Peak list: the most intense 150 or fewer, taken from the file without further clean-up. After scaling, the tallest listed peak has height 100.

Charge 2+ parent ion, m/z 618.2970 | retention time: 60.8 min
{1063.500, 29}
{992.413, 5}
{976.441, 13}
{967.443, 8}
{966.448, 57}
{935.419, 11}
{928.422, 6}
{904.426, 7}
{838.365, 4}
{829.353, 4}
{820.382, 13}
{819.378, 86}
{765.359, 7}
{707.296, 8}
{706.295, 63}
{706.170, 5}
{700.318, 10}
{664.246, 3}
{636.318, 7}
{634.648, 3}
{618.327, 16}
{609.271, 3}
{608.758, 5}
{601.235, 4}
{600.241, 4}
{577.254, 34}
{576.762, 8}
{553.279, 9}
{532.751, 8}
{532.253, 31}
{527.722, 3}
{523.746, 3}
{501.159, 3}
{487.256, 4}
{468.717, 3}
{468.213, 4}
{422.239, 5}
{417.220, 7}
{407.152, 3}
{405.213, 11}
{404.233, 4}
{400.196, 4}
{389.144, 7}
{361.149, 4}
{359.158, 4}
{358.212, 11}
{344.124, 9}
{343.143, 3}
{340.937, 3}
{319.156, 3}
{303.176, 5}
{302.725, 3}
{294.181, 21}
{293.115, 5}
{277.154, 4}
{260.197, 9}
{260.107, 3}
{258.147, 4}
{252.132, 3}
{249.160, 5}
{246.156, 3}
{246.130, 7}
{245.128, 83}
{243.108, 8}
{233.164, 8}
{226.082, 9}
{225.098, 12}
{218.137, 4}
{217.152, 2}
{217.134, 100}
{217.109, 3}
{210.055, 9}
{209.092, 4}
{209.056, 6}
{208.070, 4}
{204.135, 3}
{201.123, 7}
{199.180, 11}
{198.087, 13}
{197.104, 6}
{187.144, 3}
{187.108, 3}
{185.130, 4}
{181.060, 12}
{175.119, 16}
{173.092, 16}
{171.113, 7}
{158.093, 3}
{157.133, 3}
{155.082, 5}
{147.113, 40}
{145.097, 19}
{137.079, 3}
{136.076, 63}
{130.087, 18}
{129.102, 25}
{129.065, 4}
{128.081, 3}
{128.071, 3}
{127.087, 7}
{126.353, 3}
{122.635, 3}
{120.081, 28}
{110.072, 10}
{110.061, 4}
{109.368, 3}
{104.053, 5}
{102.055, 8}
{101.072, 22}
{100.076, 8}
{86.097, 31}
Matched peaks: 175.119 (y1), 246.156 (y2), 303.176 (y3), 577.254 (y5), 706.295 (y6), 966.448 (y8), 1063.500 (y9), 532.253 (y9^2), 173.092 (b2), 819.378 (b7), 158.093 (y1-17), 400.196 (y4-17), 523.746 (y9-17^2), 155.082 (b2-18), 252.132 (b3-18), 145.097 (a2), 243.108 (int NGA), 358.212 (int PFI), 487.256 (int PFIE), 86.097 (immonium L/I), 102.055 (immonium E), 120.081 (immonium F), 532.751 (y9^2 iso1), 707.296 (y6 iso1), 820.382 (b7 iso1), 967.443 (y8 iso1)
Top candidate: ATPFIEC[Carbamidomethyl]NGAR, probability 0.99
Modifications: carbamidomethylation on C7
Chemical formula: C52H82N16O17S
Calculated monoisotopic mass: 1234.5765 Da
Precursor mass error: +2.4 ppm
Intensity explained: 39%
Bonds covered: 8 of 10
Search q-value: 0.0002
Source protein: Collagen alpha-2(IV) chain (let-2, P17140)
Species: Caenorhabditis elegans
Residues whose order the peaks leave open: A1-T2, F4-I5

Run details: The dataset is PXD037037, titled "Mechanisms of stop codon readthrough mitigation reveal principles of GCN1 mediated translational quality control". The study's record names Caenorhabditis elegans and Homo sapiens. Proteins were proteolysed with trypsin. Setup: Q Exactive HF, HCD.